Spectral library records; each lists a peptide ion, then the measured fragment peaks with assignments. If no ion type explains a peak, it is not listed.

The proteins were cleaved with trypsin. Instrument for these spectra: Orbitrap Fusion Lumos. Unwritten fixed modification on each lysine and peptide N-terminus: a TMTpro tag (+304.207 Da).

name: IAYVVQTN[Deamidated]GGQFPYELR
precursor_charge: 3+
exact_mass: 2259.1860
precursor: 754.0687
mz: [136.075,175.118,212.103,228.134,230.113,233.128,261.123,288.202,305.214,339.184,358.136,390.165,390.302,417.245,418.298,489.335,503.249,580.306,624.404,652.398,660.335,677.360,696.828,697.331,723.471,751.466,807.403,822.537,824.427,850.535,935.465,952.487,978.596,1009.507,1066.529,1163.542,1164.534,1181.554,1264.597,1282.600,1283.604,1392.651,1393.640,1410.664,1411.671]
intensity: [6,8,2,6,1,3,4,15,3,3,4,6,7,4,21,40,2,3,12,100,7,49,3,4,8,89,3,2,23,30,3,4,5,9,27,2,5,23,2,16,16,3,6,3,5]
annotation: ["immonium Y","y1","int(QT-H2O)","int(VQ)","int(QT)","int(PY-CO)","int(PY)","y2","tag ion","y5++","int(N[Deamidated]GGQ)","int(PYE)","a1","y3","b1","b2","int(PYEL)","y4","a3","b3","y5-NH3","y5","y12-H2O++","y12-H2O++ iso1","a4","b4","y6-NH3","a5","y6","b5","y7-NH3","y7","b6","y8","y9","y10-H2O","y10-NH3","y10","y11-H2O","y11","y11 iso1","y12-H2O","y12-NH3","y12","y12 iso1"]
Estimated confidence: 99%